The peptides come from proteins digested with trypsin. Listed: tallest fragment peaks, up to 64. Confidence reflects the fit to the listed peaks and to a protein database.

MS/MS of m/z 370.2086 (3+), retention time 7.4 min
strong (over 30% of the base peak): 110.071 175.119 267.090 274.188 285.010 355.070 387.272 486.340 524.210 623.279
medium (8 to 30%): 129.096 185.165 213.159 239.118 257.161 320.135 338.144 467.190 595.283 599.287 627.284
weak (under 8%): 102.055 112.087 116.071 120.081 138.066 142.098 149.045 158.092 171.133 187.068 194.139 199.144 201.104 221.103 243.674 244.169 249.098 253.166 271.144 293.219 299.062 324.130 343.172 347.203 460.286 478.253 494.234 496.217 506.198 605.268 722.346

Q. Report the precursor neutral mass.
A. From (m/z − 1.00728) × 3 we get 1107.604 Da.

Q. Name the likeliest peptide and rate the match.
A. HEAEGVVIVR
Certainty: 99%
Next best: none in contention

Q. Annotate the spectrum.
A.
imm E: 102.055
imm H: 110.071
imm R-NH3: 112.087
y1-NH3: 158.092
y1: 175.119
int(VI-CO): 185.165
y3^2: 194.139
int(VV): 199.144
int(VI): 213.159
y4^2: 243.674
b2-H2O: 249.098
y2-NH3: 257.161
y2: 274.188
b3-H2O: 320.135
b3: 338.144
y3: 387.272
b4: 467.190
y4: 486.340
a5: 496.217
b5-H2O: 506.198
b5: 524.210
a6: 595.283
b6-H2O: 605.268
b6: 623.279
b7: 722.346

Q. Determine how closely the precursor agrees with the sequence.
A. Calculated m/z 370.2085 implies an error of +0.3 ppm.

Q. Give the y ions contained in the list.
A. y1, y2, y3 and y4.